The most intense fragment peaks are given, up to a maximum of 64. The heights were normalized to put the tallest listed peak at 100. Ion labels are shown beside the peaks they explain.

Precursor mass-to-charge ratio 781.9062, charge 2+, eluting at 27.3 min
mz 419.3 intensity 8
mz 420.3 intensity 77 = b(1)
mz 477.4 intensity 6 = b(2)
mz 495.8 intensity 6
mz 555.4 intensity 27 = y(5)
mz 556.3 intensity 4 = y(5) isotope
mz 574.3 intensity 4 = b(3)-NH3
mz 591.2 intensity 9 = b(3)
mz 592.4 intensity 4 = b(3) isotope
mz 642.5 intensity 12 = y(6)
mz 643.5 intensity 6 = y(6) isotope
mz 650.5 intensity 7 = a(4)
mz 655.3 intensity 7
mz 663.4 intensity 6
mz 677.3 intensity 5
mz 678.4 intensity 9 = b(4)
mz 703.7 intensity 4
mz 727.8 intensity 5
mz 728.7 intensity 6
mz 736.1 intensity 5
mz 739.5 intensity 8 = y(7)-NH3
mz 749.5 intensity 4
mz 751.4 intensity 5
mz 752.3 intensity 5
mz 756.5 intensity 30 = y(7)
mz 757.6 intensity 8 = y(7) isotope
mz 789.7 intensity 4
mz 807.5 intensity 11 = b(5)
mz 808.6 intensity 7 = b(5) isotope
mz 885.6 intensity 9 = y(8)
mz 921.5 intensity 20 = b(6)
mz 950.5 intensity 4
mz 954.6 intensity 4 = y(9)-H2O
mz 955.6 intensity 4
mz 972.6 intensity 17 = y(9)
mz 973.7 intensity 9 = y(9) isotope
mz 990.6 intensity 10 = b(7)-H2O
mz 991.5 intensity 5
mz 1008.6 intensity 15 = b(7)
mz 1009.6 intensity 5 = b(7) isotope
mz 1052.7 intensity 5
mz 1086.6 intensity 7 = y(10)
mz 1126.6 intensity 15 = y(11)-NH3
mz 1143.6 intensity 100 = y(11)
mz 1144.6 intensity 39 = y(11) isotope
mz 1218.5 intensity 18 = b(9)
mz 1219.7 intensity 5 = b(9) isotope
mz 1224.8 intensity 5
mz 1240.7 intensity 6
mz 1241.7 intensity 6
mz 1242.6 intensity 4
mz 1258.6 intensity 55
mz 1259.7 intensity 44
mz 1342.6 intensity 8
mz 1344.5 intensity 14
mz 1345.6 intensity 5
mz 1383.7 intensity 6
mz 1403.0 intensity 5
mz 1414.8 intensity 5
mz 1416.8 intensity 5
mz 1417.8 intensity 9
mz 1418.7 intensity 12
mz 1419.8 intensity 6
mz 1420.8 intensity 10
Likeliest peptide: [iTRAQ8plex]-DGNSENSPLIGR
Estimated confidence: confident
Modified residues: an iTRAQ 8-plex tag on the N-terminus
Elemental formula: C57[13C]7H107N20[15N]O24
Calculated mass: 1561.8003 Da
Explained intensity: 63%
Cleavages seen: 8 of 11
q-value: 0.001
Neutral mass: 1561.798 Da

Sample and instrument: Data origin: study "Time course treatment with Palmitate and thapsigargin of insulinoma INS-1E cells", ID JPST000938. The sample was prepared from Rattus rattus. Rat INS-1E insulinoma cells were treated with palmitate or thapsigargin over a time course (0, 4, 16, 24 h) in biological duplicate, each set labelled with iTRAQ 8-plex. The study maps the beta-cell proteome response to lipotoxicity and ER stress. Experimental condition: material: INS-1E insulinoma cells; strain: INS-1E. Enzyme used for proteolysis: trypsin. The mass spectrometer used was LTQ Orbitrap Velos, with CID as the fragmentation method. The fragment scans are low resolution (about ±0.5 m/z).